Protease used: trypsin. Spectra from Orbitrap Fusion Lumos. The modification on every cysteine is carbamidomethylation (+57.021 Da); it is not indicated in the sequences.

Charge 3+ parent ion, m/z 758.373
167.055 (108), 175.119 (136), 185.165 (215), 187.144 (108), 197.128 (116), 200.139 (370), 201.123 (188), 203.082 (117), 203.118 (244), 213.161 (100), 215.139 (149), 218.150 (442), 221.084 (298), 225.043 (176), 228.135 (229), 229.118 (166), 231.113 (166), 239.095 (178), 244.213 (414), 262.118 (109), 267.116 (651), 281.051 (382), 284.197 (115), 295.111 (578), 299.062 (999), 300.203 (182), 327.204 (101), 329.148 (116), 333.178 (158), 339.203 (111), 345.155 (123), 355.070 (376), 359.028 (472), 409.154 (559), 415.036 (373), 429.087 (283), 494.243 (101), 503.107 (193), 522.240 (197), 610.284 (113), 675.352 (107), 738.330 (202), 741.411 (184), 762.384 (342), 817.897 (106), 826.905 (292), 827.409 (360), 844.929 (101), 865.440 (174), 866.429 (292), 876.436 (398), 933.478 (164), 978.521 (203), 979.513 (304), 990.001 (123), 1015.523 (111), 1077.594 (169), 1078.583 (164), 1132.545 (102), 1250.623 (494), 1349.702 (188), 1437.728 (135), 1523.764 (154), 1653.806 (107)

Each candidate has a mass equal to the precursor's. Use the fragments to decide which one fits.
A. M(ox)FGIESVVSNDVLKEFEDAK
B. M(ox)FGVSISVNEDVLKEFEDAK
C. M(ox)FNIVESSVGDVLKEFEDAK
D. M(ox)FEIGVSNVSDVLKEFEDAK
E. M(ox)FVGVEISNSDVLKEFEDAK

Which one? C, M(ox)FNIVESSVGDVLKEFEDAK.

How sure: very strong, 99%
Assigned peaks: 200.14 = y2-18, 201.12 = y2-17, 218.15 = y2, 231.11 = b2-64, 267.12 = a2, 295.11 = b2, 327.20 = NIV internal, 333.18 = y3, 345.16 = b3-64, 409.15 = b3, 494.24 = a4, 522.24 = b4, 675.35 = y12(2+), 738.33 = y6, 762.38 = y14(2+), 817.90 = y15-18(2+), 826.91 = y15(2+), 827.41 = y15(2+) M+1, 866.43 = y7, 876.44 = y16(2+), 979.51 = y8, 990.00 = y18(2+), 1078.58 = y9, 1250.62 = y11, 1349.70 = y12, 1523.76 = y14